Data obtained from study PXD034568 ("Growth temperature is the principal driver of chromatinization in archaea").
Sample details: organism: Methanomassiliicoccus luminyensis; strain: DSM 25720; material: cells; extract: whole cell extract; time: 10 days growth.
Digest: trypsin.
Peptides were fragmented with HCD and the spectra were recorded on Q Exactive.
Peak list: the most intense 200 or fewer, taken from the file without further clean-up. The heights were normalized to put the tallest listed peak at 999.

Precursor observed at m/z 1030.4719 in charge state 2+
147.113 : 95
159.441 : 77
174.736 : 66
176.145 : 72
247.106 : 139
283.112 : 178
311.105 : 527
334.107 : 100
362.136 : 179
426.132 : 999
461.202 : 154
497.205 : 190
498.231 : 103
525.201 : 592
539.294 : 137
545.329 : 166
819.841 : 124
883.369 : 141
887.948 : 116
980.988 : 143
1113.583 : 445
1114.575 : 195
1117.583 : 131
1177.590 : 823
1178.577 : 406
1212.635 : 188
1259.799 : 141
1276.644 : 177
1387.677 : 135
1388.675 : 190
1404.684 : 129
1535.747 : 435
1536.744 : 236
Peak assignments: 147.113 y1 +K, 545.329 y5, 1276.644 y12, 1535.747 y14 +MQ, 311.105 b2 +M(ox)Y, 426.132 b3 +D, 525.201 b4 +V, 883.369 b7 +MQV, 1113.583 y11-CH4SO, 1387.677 y13-NH3, 247.106 b2-CH4SO, 362.136 b3-CH4SO, 461.202 b4-CH4SO, 283.112 a2, 497.205 a4, 334.107 internal M(ox)GE, 1388.675 y13-NH3 isotope, 1536.744 y14 isotope
Likeliest peptide: M(ox)YDVMQVGEEGLM(ox)GEVIK
Assignment confidence: very likely
Chemical formula: C87H142N20O31S3
Calculated mass: 2058.9312 Da
Bonds covered: 7 of 17
Protein match: A-type ATP synthase subunit A (atpA, R9T7U9)
Precursor neutral mass: 2058.929 Da
Stretches of unproven order: M1-Y2, M5-Q6, G8-M13, G14-I17